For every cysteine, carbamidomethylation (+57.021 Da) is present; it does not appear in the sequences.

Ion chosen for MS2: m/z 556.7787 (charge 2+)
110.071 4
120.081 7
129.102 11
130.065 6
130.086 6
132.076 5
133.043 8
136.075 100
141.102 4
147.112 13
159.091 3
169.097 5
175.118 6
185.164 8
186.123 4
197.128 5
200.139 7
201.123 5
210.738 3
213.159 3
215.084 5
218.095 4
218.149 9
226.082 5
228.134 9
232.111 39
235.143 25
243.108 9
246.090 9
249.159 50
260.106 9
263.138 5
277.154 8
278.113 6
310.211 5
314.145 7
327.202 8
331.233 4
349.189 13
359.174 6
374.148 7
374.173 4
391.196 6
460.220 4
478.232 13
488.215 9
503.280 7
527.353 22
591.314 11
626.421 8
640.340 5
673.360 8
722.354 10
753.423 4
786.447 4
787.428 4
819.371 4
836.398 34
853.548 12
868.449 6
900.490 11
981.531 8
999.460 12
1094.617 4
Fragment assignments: y1 +K at 147.112; y2 +A at 218.149; y3 +M at 349.189; y4 +E at 478.232; y5 +I at 591.314; y6 +M at 722.354; y7 +N at 836.398; y8 +Y at 999.460; b2 +LY at 277.154; b3 +N at 391.196; y1-H2O at 129.102; y1-NH3 at 130.086; y2-H2O at 200.139; y2-NH3 at 201.123; y4-H2O at 460.220; y7-NH3 at 819.371; b3-NH3 at 374.173; a2 at 249.159; internal NM-CO at 218.095; internal NM at 246.090; internal YN at 278.113; internal NMI at 359.174; internal NMIE at 488.215; immonium Y at 136.075
Best match: LYNMIEMAK
Est. probability: 0.99
Mods: none; Precursor error: +2.0 ppm; Explained intensity: 53%; Source protein: RNA helicase (LOC116288721, A0A6P8H4Y0); Position in protein: 519-527; Precursor neutral mass: 1111.543 Da; Order not fixed by the main ion series: none
Probable second peptide in the scan: CVNIVPVIAK, charge 2, m/z 556.83; its peaks: b2 at 260.106; y3 at 331.233; b3 at 374.148; y5 at 527.353; y6 at 626.421; y8 at 853.548

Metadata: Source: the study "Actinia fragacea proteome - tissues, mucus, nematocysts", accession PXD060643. Sample source (organism): Actinia fragacea. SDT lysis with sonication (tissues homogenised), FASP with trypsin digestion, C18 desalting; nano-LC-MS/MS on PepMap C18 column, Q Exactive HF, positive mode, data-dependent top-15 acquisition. The sample: material: nematocysts; extract: SDT buffer protein extract, trypsin digest. Digestion of the proteins employed trypsin. Note that the instrument was Q Exactive HF.